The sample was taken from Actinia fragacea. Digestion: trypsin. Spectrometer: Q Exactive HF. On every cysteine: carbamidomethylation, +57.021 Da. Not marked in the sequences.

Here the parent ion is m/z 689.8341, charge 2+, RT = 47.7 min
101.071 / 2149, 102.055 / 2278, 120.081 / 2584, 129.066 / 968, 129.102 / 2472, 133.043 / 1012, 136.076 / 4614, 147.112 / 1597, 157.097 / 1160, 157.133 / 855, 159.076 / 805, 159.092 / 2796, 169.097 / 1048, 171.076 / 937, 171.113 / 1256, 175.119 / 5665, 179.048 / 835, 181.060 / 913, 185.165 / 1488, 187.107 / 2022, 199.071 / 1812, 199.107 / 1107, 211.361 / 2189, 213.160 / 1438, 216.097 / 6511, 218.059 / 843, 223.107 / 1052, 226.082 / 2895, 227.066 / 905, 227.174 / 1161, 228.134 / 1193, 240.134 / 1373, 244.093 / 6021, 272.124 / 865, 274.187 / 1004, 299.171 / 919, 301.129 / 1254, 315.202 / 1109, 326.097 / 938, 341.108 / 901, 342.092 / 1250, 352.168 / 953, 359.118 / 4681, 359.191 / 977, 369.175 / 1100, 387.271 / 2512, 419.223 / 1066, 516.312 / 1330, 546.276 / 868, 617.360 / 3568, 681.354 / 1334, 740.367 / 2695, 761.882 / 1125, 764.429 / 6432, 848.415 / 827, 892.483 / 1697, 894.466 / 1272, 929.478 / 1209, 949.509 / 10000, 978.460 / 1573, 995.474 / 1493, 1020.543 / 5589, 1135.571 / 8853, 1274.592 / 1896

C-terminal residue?
Arginine, written R.

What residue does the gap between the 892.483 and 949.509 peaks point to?
The gap is 57.026, which matches glycine (G), residue mass 57.021.

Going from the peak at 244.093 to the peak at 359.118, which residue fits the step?
Gap: 115.025 | Match: aspartate (D) | Residue mass: 115.027

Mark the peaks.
{"101.07": "Q immonium", "102.06": "E immonium", "120.08": "F immonium", "129.07": "AG internal", "175.12": "y1", "185.17": "LV-CO internal", "213.16": "LV internal", "216.10": "a2", "226.08": "b2-H2O", "227.07": "b2-NH3", "244.09": "b2", "274.19": "y2", "341.11": "b3-H2O", "342.09": "b3-NH3", "359.12": "b3", "387.27": "y3", "516.31": "y4", "617.36": "y5", "764.43": "y6", "892.48": "y7", "949.51": "y8", "1020.54": "y9", "1135.57": "y10"}

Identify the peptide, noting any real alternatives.
- NEDAGQFTELVR	99%

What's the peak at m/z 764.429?
The ion y6 accounts for m/z 764.429: the last 6 residues (FTELVR), charge 1+.

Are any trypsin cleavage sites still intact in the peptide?
Missed sites: 0.